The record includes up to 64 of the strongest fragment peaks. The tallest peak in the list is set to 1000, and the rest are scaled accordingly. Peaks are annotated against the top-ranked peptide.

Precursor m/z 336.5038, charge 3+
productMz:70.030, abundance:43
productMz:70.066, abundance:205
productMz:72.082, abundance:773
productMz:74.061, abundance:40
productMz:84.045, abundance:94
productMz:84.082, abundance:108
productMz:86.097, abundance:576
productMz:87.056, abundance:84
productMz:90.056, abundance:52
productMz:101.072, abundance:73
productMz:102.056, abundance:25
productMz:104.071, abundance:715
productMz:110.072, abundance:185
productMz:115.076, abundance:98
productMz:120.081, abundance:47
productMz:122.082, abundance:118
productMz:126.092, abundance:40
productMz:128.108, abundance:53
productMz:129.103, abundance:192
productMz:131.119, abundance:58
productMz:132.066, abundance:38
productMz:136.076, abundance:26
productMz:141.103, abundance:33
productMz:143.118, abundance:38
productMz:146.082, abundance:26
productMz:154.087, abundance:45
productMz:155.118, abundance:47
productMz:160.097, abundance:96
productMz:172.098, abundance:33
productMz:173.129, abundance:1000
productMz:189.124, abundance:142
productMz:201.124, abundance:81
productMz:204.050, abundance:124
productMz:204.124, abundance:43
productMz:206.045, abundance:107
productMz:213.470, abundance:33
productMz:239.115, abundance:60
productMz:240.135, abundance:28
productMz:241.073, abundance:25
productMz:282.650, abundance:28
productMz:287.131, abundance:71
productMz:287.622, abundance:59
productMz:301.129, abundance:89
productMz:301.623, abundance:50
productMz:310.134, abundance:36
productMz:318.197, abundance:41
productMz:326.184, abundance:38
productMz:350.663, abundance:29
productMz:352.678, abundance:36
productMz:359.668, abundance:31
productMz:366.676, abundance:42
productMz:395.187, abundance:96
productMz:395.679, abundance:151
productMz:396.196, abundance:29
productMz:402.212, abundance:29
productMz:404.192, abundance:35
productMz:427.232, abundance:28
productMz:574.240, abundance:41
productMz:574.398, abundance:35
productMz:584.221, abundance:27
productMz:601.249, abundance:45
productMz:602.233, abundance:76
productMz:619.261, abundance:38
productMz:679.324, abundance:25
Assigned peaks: imm. V (72.082), imm. T (74.061), imm. Q-NH3 (84.045), imm. L/I (86.097), y1 (90.056), imm. Q (101.072), imm. H (110.072), a2 (173.129), y2 (189.124), b2 (201.124), internal HT (239.115), y5(2+) (282.650), y3 (326.184), y7-H2O(2+) (395.187), y7-NH3(2+) (395.679), y7(2+) (404.192), y4 (427.232), y6 (679.324)
Suggested sequence: SLQDHTHVA 0.99
Chemical formula: C42H66N14O15
Precursor mass error: +6.3 ppm
Share of listed intensity explained: 51%
Cleavages seen: 7 of 8
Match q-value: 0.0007
Protein: Probable E3 ubiquitin-protein ligase HERC1 (HERC1, Q15751)
Residues: 892-900
Protein's organism: Homo sapiens
Observed mass: 1006.490 Da
Residues the ladder does not order: S1-L2

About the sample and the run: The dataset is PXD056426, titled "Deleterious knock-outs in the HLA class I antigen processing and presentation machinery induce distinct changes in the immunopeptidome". The analysed material came from Homo sapiens. HLA-I complexes immunoprecipitated with cross-linked W6/32 antibody from 10^8 cells, C18 desalting, iRT spike-in; Easy-nLC 1200 with 450 mm C18 column, 120 min gradient, Q Exactive HF-X, DDA Top20 and DIA. Sample conditions: strain: HAP1; material: cultured cells; extract: HLA class I immunopeptides (W6/32 immunoprecipitation). Take into account that no protease digestion was applied to these peptides. MS/MS fragmentation: HCD.